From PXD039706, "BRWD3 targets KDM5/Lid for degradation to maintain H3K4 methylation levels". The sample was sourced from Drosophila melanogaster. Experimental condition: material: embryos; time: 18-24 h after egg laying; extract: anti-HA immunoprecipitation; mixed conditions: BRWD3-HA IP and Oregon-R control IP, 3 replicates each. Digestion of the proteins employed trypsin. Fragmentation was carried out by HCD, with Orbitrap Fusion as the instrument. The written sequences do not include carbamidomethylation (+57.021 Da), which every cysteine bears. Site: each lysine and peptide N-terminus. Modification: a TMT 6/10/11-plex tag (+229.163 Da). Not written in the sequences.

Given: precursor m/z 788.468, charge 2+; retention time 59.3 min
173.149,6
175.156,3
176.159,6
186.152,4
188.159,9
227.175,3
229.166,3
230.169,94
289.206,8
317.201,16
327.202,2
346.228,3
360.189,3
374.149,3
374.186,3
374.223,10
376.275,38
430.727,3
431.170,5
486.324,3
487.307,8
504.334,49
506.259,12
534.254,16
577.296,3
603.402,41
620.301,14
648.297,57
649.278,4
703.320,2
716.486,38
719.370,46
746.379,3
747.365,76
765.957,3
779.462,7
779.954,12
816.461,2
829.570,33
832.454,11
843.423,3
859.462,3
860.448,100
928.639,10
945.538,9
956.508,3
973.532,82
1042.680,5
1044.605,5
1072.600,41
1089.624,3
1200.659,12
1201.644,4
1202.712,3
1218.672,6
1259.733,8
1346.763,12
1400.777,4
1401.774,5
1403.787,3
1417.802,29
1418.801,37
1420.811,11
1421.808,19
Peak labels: int. LL (227.18), tag ion (230.17), a1 (289.21), b1 (317.20), int. NVL (327.20), a2 (346.23), int. CNV (374.15), b2 (374.22), y1 (376.28), int. GCNV (431.17), y2-H2O (486.32), y2-NH3 (487.31), y2 (504.33), a3 (506.26), b3 (534.25), y3 (603.40), a4 (620.30), b4 (648.30), y4 (716.49), a5 (719.37), b5 (747.37), p-H2O^2+ (779.46), p-NH3^2+ (779.95), y5 (829.57), a6 (832.45), b6-NH3 (843.42), b6 (860.45), y6 (928.64), a7 (945.54), b7-NH3 (956.51), b7 (973.53), y7 (1042.68), a8 (1044.61), b8 (1072.60), b9 (1200.66), y8 (1202.71), y9 (1259.73)
Proposed peptide: SGCNVLLVQK - high, 99%
Modified residues: only the fixed ones
Monoisotopic mass: 1574.9220 Da
Explained intensity: 82%
Backbone bonds with an ion: 9 of 9
Protein match: T-complex protein 1 subunit delta (CCT4, Q9VK69)
Protein positions: 287-296
Measured neutral mass: 1574.921 Da
Order not shown by the fragments: none